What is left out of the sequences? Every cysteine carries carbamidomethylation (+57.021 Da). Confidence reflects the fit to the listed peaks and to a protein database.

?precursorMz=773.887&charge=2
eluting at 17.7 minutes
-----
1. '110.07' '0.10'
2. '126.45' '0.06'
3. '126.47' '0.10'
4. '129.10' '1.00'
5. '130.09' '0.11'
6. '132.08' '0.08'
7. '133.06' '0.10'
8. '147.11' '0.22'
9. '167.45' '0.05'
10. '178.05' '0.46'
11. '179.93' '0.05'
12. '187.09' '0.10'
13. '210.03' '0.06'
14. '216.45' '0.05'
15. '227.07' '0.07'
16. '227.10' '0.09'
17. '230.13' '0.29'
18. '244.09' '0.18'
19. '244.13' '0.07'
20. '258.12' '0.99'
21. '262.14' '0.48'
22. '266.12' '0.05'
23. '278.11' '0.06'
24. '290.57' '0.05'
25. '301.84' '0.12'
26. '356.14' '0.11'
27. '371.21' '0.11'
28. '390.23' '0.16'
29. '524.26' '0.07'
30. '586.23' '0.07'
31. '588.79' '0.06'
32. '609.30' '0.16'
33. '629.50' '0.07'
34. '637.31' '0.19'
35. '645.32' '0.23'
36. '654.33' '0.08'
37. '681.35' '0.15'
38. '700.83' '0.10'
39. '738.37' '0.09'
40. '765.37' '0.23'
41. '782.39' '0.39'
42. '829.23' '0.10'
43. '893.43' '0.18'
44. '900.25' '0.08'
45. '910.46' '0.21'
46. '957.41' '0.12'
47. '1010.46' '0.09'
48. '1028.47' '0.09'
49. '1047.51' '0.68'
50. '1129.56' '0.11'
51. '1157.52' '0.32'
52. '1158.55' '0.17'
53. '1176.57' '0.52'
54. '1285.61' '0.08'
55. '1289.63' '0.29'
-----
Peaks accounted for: 110.07 -> imm. H | 129.10 -> y1-18 | 130.09 -> y1-17 | 147.11 -> y1 | 230.13 -> a2 | 244.13 -> y2-18 | 258.12 -> b2 | 262.14 -> y2 | 266.12 -> internal HQ | 371.21 -> b3 | 390.23 -> y3 | 524.26 -> y9(2+) | 588.79 -> y10(2+) | 637.31 -> b5 | 645.32 -> y11(2+) | 681.35 -> y6 | 700.83 -> b12(2+) | 738.37 -> y12(2+) | 765.37 -> b6 | 782.39 -> y7 | 893.43 -> y8-17 | 910.46 -> y8 | 1010.46 -> b9 | 1047.51 -> y9 | 1157.52 -> b10 | 1158.55 -> y10-18 | 1176.57 -> y10 | 1285.61 -> b11 | 1289.63 -> y11
Ranking:
#1 AWLEHQTSGFKDK (confidence 0.99)
PTMs: none
Backbone bonds with an ion: 11 of 12
Taxon: Sordaria macrospora
Order not fixed by the main ion series: S8-G9

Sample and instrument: The sample under study is from Sordaria macrospora. The sample: strain: R19027 (wild type); genotype: wild type; genome: PRJNA391581; material: mycelium; time: 7 days; medium: BMM liquid medium; method: trypsin digestion, pH 8. Digestion: trypsin.